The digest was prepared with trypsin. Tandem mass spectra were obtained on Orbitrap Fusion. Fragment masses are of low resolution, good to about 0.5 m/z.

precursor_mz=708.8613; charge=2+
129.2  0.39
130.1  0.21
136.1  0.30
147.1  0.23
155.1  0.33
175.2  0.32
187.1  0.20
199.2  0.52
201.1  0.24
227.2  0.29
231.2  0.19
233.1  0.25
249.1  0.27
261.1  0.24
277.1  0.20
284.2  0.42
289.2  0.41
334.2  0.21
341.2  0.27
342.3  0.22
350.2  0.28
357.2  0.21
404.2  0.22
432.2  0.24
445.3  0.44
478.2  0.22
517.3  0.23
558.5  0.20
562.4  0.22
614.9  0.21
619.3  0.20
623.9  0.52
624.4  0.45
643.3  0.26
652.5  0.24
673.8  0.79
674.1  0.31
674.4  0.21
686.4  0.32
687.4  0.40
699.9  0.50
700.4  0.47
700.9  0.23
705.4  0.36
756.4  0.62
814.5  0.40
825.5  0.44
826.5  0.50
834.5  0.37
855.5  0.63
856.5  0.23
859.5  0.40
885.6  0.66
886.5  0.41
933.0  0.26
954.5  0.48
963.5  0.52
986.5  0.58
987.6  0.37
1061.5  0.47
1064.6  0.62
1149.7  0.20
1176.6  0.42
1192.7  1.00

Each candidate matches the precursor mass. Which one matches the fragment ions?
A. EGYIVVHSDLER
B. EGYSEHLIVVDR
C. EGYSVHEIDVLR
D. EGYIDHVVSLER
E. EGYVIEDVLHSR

A. Compare the matched b and y ions: 10 for A, 3 for B, 5 for C, 6 for D and 5 for E.

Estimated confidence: 0.99
Explained peaks: 885.6 is b8, 855.5 is y7, 756.4 is y6, 699.9 is precursor-H2O^2+, 954.5 is y8, 445.3 is b4-H2O, 886.5 is b8 13C, 175.2 is y1, 136.1 is immonium Y, 350.2 is b3, 643.3 is b6-H2O, 856.5 is y7 13C, 562.4 is b5, 187.1 is b2, 619.3 is y5